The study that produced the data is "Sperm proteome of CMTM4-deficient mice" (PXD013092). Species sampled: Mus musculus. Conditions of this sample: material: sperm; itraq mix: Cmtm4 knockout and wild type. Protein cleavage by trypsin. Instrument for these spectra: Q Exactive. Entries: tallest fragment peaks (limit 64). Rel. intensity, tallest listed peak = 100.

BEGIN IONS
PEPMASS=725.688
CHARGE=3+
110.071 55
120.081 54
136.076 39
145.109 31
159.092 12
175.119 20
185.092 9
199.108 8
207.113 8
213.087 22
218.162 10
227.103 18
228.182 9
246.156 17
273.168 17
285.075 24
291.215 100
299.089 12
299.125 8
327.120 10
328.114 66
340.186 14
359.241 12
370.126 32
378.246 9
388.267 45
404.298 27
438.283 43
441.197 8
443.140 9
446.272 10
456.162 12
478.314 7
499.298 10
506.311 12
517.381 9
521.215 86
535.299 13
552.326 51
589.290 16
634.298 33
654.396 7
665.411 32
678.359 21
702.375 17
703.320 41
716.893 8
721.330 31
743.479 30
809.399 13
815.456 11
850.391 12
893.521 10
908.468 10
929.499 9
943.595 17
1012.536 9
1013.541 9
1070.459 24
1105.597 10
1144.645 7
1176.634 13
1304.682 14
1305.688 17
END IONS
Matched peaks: y1 +K[+144.1021] at 291.215, y2 +F at 438.283, y3 +N at 552.326, y4 +L at 665.411, y6 +DL at 893.521, y8 +PD at 1105.597, b1 +[+144.1021]-T at 246.156, b3 +C[+57.0215]D at 521.215, b4 +I at 634.298, b5 +S at 721.330, b8 +FSD at 1070.459, y3-NH3 at 535.299, b5-H2O at 703.320, b6-H2O at 850.391, a1 at 218.162, int. DP-CO at 185.092, int. DP at 213.087, int. DPD at 328.114, int. PDDL at 441.197, int. DPDD at 443.140, F immonium at 120.081, whole tag at 145.109
Shortlist:
1. [+144.1021]-TC[+57.0215]DISFSDPDDLLNFK[+144.1021]	99%
Mods: an iTRAQ 4-plex tag on the N-terminus, carbamidomethylation on C2 and an iTRAQ 4-plex tag on K16; Formula: C90[13C]6H147N21[15N]2O32S; Theoretical neutral mass: 2174.0445 Da; Matched intensity: 52%; Backbone bonds with an ion: 10 of 15; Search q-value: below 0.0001; Protein's organism: Mus musculus; Stretches of unproven order: C2-D3, F6-D8, P9-D10, D11-L12